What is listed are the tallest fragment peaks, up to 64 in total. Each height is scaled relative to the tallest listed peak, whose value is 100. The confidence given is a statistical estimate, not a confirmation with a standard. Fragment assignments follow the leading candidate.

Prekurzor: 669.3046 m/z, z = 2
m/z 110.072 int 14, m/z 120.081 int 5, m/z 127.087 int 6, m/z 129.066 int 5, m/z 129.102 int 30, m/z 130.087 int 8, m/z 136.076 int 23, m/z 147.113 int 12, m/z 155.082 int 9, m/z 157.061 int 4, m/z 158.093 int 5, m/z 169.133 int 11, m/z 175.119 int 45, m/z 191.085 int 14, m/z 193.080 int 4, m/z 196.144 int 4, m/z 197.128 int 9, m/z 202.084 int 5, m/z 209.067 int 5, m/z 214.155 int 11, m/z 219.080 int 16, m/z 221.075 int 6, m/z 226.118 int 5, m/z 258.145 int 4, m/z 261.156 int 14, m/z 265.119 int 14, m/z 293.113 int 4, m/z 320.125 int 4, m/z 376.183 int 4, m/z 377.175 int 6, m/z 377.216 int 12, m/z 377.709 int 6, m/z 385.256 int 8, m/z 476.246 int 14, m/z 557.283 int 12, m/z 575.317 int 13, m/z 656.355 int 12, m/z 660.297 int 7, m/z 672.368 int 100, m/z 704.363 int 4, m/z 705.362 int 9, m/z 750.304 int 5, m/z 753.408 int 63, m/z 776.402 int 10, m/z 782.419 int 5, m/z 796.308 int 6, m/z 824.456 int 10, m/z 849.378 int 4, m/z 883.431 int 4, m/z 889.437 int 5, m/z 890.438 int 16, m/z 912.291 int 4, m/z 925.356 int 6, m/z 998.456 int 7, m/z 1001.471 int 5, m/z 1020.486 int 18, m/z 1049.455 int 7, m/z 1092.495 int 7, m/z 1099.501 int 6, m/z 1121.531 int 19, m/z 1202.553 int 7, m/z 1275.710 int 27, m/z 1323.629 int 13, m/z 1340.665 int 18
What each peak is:
| m/z | ion |
|---|---|
| 155.082 | b2-CH4SO |
| 158.093 | y1-NH3 |
| 175.119 | y1 |
| 191.085 | a2 |
| 219.080 | b2 |
| 320.125 | b3 |
| 377.175 | y3 |
| 476.246 | y4 |
| 575.317 | y5 |
| 660.297 | prec-H2O^2 |
| 704.363 | y6 |
| 889.437 | y8 |
Sequence: M(+15.99)ATENAEVVSDR
Probability: 99%
Other contenders: n/a
Elemental formula: C52H88N16O23S
Calculated monoisotopic mass: 1336.5929 Da
Mass error: +1.3 ppm
Share of listed intensity explained: 18%
Backbone bonds with an ion: 8 of 11
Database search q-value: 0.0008
Observed mass: 1336.595 Da
Residues the ladder does not order: M1-A2, N5-A6, S10-D11

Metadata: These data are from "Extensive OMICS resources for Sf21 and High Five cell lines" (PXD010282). Organisms in this study: Spodoptera frugiperda and Trichoplusia ni. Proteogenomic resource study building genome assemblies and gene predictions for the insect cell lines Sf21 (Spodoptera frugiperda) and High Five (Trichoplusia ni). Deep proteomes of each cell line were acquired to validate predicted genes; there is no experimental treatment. Sample conditions: strain: Sf21; material: cells; extract: tryptic peptides, high pH reversed-phase prefractionated; method: MaxQuant Andromeda peak list, HCD FTMS. enzyme=trypsin. Where isotope peaks gave a fragment's charge, it was converted to its singly charged m/z.